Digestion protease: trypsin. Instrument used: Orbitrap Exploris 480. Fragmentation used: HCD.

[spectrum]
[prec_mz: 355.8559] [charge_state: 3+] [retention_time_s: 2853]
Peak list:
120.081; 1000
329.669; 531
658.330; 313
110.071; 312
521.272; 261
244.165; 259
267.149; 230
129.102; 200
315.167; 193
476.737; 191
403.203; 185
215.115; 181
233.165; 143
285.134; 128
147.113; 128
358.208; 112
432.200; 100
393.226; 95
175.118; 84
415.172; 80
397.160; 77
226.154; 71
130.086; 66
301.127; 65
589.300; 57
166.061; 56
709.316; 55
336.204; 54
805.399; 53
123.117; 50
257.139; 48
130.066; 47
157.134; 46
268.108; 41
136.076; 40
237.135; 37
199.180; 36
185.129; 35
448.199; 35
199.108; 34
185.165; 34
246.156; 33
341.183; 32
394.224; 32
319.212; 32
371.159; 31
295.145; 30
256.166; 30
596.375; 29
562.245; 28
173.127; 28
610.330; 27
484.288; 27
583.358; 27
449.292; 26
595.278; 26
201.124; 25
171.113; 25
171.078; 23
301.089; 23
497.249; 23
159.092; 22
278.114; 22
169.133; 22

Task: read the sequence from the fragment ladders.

Precursor at m/z 355.8559 and 3+, hence neutral mass 1064.546 Da.

Series: y; read from: C-terminus; start: water plus a proton (19.018):
y1 147.113: +128.095 = K
y2 244.165: +97.052 = P
y3 358.208: +114.043 = N
y4 521.272: +163.064 = Y
y5 658.330: +137.058 = H
y6 805.399: +147.069 = F
The gap from the last y ion to the whole peptide (MH+) is 260.15, which corresponds to a gap consistent with F + L/I

Together the steps give [260.15 Da]FHYNPK, with each open stretch written as its mass.

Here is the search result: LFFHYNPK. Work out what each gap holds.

The gap of 260.15 is LF, calculated 260.152.
Whole peptide: calculated 1064.544 Da, measured 1064.546.

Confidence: 99%
Assigned peaks:
imm(H) 110.071
imm(F) 120.081
y1-H2O 129.102
y1-NH3 130.086
imm(Y) 136.076
y1 147.113
y2-H2O 226.154
a2 233.165
y2 244.165
internal-FH-CO 257.139
internal-FF-CO 267.149
internal-YN 278.114
internal-FH 285.134
internal-FF 295.145
internal-HY 301.127
y5^2 329.669
y3-NH3 341.183
y3 358.208
y6^2 403.203
internal-HYN 415.172
internal-FFH 432.200
internal-FHY 448.199
y7^2 476.737
y4 521.272
y5 658.330
y6 805.399